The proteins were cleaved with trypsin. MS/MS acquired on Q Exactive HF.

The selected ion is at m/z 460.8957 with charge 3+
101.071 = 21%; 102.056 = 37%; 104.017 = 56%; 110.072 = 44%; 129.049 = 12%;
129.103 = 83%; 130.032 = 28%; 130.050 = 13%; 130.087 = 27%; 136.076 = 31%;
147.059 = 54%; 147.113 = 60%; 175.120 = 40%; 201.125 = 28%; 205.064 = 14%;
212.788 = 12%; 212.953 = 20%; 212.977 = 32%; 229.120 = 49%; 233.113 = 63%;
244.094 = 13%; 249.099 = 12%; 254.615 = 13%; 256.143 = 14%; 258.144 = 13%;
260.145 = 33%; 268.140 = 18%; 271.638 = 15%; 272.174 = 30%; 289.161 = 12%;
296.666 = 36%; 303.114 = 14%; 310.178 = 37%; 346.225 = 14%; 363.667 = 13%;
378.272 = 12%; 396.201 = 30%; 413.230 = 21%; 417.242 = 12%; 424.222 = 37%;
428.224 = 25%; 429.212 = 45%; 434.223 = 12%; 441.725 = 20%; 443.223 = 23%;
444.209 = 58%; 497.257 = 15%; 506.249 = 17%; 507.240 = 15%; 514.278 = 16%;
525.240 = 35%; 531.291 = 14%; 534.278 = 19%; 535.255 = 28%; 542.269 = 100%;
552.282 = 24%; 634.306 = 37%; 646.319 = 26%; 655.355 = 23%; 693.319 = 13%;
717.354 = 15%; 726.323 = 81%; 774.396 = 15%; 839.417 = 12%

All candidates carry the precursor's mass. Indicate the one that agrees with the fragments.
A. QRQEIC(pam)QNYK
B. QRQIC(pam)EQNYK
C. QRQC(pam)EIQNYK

Answer: A (QRQEIC(pam)QNYK). The counts of b and y ions that match are 11 for A, 5 for B and 5 for C.

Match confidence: 99%
Marked peaks:
m/z 147.11: y1+
m/z 310.18: y2+
m/z 424.22: y3+
m/z 552.28: y4+
m/z 726.32: y5+
m/z 363.67: y5++
m/z 839.42: y6+
m/z 413.23: b3+
m/z 542.27: b4+
m/z 271.64: b4++
m/z 655.36: b5+
m/z 129.10: y1-H2O+
m/z 130.09: y1-NH3+
m/z 535.26: y4-NH3+
m/z 268.14: b2-NH3+
m/z 396.20: b3-NH3+
m/z 525.24: b4-NH3+
m/z 101.07: a1+
m/z 514.28: a4+
m/z 102.06: Imm-E
m/z 136.08: Imm-Y